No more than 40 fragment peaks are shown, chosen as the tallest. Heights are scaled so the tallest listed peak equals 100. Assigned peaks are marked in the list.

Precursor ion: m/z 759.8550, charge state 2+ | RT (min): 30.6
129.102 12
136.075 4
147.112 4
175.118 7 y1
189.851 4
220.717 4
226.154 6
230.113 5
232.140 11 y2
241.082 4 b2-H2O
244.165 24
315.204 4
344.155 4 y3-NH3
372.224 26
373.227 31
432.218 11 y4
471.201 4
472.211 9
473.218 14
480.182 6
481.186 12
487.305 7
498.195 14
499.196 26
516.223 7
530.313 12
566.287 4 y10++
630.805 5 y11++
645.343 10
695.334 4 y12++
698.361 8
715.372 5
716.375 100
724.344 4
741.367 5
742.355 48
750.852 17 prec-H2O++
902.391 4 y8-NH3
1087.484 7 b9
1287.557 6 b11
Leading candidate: EEEVLSREDAEGR, 0.99
Chemical formula: C60H99N19O27
Precursor mass error: -0.2 ppm
Intensity explained: 17%
Cleavages seen: 6 of 12
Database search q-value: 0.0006
From protein: Neurofilament light polypeptide (NEFL, P07196)
Location: 179-191
Organism: Homo sapiens
Observed mass: 1517.695 Da
Termini: one end was not made by the enzyme
Order not fixed by the main ion series: V4-D9, A10-E11

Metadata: The origin of the sample is Homo sapiens. The sample: material: medulla oblongata; clinical group: normal. Proteins were proteolysed with trypsin. The peptide ions were fragmented by HCD; the mass spectrometer was Q Exactive HF.